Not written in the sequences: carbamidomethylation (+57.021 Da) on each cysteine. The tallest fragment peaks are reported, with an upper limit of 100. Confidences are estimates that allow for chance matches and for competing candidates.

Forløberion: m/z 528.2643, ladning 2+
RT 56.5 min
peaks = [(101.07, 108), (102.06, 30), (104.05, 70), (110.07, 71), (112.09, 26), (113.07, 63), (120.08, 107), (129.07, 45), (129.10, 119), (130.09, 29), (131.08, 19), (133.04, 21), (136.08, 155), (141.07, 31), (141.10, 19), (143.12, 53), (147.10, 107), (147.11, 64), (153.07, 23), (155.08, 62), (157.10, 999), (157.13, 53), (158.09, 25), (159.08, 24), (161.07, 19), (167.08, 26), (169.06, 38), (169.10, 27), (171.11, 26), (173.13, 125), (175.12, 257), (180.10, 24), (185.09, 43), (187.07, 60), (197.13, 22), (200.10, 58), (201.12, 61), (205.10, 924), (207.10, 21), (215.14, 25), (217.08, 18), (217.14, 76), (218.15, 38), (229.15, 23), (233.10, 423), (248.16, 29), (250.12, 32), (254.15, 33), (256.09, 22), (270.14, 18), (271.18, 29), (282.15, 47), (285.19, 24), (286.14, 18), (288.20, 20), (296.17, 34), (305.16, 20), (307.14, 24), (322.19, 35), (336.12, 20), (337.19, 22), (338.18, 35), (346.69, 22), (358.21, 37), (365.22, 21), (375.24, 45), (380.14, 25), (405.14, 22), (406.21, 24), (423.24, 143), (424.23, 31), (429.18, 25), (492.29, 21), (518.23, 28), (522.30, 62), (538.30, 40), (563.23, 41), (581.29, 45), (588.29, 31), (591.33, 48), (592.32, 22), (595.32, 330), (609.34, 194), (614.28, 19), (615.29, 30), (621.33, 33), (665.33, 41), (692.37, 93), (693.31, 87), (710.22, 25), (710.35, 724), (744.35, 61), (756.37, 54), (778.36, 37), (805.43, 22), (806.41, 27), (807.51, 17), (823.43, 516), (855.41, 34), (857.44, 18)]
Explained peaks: 102.06: a1, 104.05: imm. M, 112.09: imm. R-NH3, 120.08: imm. F, 158.09: y1-NH3, 159.08: a2, 169.06: b2-H2O, 175.12: y1, 187.07: b2, 282.15: b3-H2O, 296.17: y5-H2O 2+, 305.16: y2-NH3, 322.19: y2, 406.21: y3-NH3, 423.24: y3, 429.18: b4-H2O, 522.30: y4, 591.33: y5-H2O, 609.34: y5, 692.37: y6-CH4SO, 756.37: y6
Candidate sequences:
  EGLM(ox)SVTFR (0.99)
Modified residues: oxidation on M4; Calculated monoisotopic mass: 1054.5117 Da; Precursor mass error: +2.2 ppm; Bond coverage: 7 of 8

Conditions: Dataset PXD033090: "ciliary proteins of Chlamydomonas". The specimen is from Chlamydomonas reinhardtii. Experimental condition: strain: 21gr (CC-1690, mt+); genotype: wild type; material: cilia. The peptides come from proteins digested with trypsin. Mass spectrometer Q Exactive HF, fragmentation HCD.